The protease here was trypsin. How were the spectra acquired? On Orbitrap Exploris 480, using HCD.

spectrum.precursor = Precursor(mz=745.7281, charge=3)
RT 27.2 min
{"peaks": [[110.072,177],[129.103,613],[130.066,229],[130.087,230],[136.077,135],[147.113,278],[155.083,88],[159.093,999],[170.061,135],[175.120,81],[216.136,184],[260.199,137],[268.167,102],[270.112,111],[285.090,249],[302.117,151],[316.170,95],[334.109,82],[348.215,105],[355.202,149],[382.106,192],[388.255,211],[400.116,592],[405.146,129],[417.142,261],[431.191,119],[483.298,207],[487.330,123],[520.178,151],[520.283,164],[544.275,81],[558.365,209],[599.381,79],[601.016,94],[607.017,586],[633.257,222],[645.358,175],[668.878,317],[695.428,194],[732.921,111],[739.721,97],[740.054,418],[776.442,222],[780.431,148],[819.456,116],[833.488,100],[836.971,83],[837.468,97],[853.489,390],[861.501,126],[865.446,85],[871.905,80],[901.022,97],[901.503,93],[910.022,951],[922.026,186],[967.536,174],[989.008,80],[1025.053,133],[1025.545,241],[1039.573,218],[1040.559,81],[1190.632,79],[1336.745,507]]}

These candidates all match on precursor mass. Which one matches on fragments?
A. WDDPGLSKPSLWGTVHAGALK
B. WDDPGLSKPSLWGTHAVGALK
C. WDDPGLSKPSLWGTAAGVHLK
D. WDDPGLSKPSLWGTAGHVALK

Candidate B, WDDPGLSKPSLWGTHAVGALK. Looking at matched b and y ions, we get 18 for A, 20 for B, 17 for C and 17 for D.

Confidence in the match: confident, 99%
Matched peaks: {"147.113": "y1", "260.199": "y2", "388.255": "y4", "487.330": "y5", "558.365": "y6", "695.428": "y7", "348.215": "y7++", "853.489": "y9", "1039.573": "y10", "520.283": "y10++", "1336.745": "y13", "668.878": "y13++", "732.921": "y14++", "776.442": "y15++", "861.501": "y17++", "910.022": "y18++", "607.017": "y18+++", "967.536": "y19++", "645.358": "y19+++", "1025.053": "y20++", "302.117": "b2", "417.142": "b3", "129.103": "y1-H2O", "130.087": "y1-NH3", "901.022": "y18-H2O++", "901.503": "y18-NH3++", "739.721": "parent-H2O+++", "740.054": "parent-NH3+++", "155.083": "internal-PG", "216.136": "internal-SK", "268.167": "internal-PGL", "270.112": "internal-DPG", "355.202": "internal-PGLS", "483.298": "internal-PGLSK", "110.072": "imm. H", "159.093": "imm. W"}